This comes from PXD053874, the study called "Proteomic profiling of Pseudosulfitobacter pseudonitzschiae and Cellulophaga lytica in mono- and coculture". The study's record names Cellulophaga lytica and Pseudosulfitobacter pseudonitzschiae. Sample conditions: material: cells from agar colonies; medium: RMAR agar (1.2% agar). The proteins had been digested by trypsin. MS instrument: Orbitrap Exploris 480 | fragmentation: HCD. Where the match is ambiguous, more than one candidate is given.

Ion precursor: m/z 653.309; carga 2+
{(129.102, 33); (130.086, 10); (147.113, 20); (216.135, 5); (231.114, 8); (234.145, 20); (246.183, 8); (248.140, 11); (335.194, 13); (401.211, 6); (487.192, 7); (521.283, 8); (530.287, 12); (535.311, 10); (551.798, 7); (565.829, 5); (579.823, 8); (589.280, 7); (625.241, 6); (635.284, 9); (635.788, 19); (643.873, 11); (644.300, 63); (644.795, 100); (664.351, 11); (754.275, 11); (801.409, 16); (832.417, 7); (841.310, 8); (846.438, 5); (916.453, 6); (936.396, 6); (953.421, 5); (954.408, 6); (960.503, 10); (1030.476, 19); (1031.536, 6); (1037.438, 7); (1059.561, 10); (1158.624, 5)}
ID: QFNDHESLTSK
Reliability: 99%
Modifications: none
Molecular formula: C55H84N16O21
Calculated mass: 1304.5997 Da
Bonds covered: 9 of 10
From protein: TonB-dependent receptor (Celly_3126, F0RDY8)
Position in protein: 350-360
Protein's organism: Cellulophaga lytica
Fragment matches: 129.102 -> y1-18, 130.086 -> y1-17, 147.113 -> y1, 216.135 -> y2-18, 234.145 -> y2, 248.140 -> a2, 335.194 -> y3, 401.211 -> y7^2+, 487.192 -> b4-18, 535.311 -> y5, 589.280 -> y10^2+, 625.241 -> b5-17, 644.300 -> precursor-18^2+, 644.795 -> precursor-17^2+, 664.351 -> y6, 754.275 -> b6-17, 801.409 -> y7, 841.310 -> b7-17, 916.453 -> y8, 953.421 -> b8-18, 954.408 -> b8-17, 1030.476 -> y9